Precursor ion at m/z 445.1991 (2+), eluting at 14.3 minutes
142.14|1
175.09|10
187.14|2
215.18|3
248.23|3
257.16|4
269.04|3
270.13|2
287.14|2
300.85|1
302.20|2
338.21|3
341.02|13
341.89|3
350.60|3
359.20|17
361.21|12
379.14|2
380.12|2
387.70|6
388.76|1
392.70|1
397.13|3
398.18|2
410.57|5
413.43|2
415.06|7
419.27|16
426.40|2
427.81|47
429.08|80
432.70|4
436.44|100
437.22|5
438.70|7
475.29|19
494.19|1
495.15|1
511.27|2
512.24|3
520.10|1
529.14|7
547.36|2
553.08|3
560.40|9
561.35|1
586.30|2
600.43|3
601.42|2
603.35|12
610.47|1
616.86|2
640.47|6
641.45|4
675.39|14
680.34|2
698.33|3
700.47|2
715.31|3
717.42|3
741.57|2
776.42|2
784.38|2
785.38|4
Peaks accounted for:
- 175.09: y1
- 269.04: b3-H2O
- 359.20: y5(2+)
- 361.21: y2
- 387.70: y6(2+)
- 397.13: b4-H2O
- 415.06: b4
- 436.44: precursor-H2O(2+)
- 475.29: y3
- 512.24: b5-NH3
- 529.14: b5
- 603.35: y4
- 698.33: b6-NH3
- 715.31: b6
- 717.42: y5
Assignment: DGNQNWR, probability 99%
PTMs: none
Elemental formula: C36H52N14O13
Precursor mass error: -0.2 ppm
Explained intensity: 42%
Bond coverage: 6 of 6
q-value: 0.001
Order not fixed by the main ion series: none

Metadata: Recorded for this sample: run type: fraction series; organism: Methanosaeta and Candidatus Velamenicoccus archaeovorus (enrichment culture); material: cells; medium: methanogenic medium with limonene as carbon source; fraction: gel slice 10. Protease: trypsin. Recorded with CID fragmentation (instrument: LTQ Orbitrap Velos). Fragment m/z values are accurate only to about 0.5.